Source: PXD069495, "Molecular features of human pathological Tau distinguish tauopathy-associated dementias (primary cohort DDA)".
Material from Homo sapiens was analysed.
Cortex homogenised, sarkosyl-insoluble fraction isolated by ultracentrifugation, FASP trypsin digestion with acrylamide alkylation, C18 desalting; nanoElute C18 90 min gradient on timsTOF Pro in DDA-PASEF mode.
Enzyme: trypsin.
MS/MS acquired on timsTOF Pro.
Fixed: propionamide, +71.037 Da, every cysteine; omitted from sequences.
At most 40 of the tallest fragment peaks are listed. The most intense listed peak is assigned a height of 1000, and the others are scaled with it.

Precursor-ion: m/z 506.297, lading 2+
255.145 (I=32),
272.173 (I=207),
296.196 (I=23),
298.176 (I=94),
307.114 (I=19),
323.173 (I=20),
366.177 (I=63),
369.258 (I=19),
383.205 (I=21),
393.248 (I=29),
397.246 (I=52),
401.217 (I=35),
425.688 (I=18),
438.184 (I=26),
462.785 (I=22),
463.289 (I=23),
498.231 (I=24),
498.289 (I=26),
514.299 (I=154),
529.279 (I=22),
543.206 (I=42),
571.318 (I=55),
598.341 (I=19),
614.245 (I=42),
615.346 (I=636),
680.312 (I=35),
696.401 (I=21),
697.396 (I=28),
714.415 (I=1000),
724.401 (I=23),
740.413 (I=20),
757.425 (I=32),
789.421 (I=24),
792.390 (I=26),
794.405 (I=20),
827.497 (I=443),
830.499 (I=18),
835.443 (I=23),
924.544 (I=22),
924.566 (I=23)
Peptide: SPIVTLEPR (prob. 99%)
Chemical formula: C45H78N12O14
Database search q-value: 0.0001
From protein: Ankyrin-2 (ANK2, Q01484)
Organism: Homo sapiens
Peptide ends: one end was not made by the enzyme
Assigned peaks:
255.145  y2-17
272.173  y2
298.176  b3
383.205  y3-18
397.246  b4
401.217  y3
462.785  y8^2
463.289  y8^2 iso1
498.289  b5
514.299  y4
615.346  y5
696.401  y6-18
697.396  y6-17
714.415  y6
740.413  b7
827.497  y7
924.544  y8